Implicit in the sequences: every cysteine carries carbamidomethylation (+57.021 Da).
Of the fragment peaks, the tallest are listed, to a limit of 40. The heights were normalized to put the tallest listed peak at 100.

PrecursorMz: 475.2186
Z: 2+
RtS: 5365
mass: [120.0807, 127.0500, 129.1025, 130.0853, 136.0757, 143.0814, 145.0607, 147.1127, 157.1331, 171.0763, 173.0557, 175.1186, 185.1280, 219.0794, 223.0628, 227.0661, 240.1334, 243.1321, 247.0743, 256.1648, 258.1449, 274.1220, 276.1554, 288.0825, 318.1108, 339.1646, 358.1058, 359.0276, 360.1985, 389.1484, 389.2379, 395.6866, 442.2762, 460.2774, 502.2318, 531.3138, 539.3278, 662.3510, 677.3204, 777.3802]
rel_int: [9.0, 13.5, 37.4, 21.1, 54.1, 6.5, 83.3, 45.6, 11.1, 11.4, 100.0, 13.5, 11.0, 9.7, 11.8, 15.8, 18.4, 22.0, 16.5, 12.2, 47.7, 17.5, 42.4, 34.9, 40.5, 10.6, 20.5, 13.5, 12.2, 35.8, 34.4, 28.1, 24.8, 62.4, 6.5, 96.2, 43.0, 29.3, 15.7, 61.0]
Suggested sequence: [Carbamyl]-EDMAALEK
Estimated probability: 90%
Competing matches: nothing close
Modifications: carbamylation on the N-terminus
Molecular formula: C38H64N10O16S
Monoisotopic mass: 948.4222 Da
Precursor mass error: +0.4 ppm
Share of listed intensity explained: 73%
Backbone bonds with an ion: 7 of 7
Neutral mass: 948.423 Da
Assigned peaks:
- y1-H2O, 129.1025
- y1-NH3, 130.0853
- internal-AA, 143.0814
- a1, 145.0607
- y1, 147.1127
- internal-AL-CO, 157.1331
- b1, 173.0557
- internal-AL, 185.1280
- internal-DM-CO, 219.0794
- internal-LE, 243.1321
- internal-DM, 247.0743
- internal-AAL, 256.1648
- y2-H2O, 258.1449
- internal-MAA, 274.1220
- y2, 276.1554
- b2, 288.0825
- internal-DMA, 318.1108
- internal-DMAA, 389.1484
- y3, 389.2379
- y4, 460.2774
- y5, 531.3138
- y6, 662.3510
- y7, 777.3802

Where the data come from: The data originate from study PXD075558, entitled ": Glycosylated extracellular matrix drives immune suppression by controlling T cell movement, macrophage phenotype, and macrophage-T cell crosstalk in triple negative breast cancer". In terms of species, the sample is from Homo sapiens. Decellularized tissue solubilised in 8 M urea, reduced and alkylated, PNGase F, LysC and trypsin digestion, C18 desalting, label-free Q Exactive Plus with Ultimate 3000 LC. enzyme=trypsin.